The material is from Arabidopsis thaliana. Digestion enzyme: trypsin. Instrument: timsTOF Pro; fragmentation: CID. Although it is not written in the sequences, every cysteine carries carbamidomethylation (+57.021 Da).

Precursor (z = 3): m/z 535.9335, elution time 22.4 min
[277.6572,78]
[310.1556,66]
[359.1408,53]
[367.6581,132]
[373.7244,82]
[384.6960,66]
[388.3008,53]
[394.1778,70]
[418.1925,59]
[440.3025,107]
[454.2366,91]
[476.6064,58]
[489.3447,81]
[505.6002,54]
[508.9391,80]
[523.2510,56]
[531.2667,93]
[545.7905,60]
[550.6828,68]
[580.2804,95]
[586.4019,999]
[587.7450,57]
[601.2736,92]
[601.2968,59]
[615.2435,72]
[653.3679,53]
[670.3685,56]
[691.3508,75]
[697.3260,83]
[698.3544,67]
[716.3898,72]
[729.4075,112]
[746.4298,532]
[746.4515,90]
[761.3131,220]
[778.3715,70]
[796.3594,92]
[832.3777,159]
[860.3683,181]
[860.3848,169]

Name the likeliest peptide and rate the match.
(-17.03)-QVDKM(+15.99)CVCPTLKK, probability 0.99

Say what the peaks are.
359.1408 int(CPT)
373.7244 y6^2+
388.3008 y3
454.2366 b4
489.3447 y4
586.4019 y5
601.2736 b5
698.3544 y11^2+
729.4075 y6-NH3
746.4298 y6
761.3131 b6
832.3777 a7
860.3683 b7

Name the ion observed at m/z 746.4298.
At m/z 746.4298 the ion is y6, which denotes the last 6 residues (CPTLKK), charge 1+.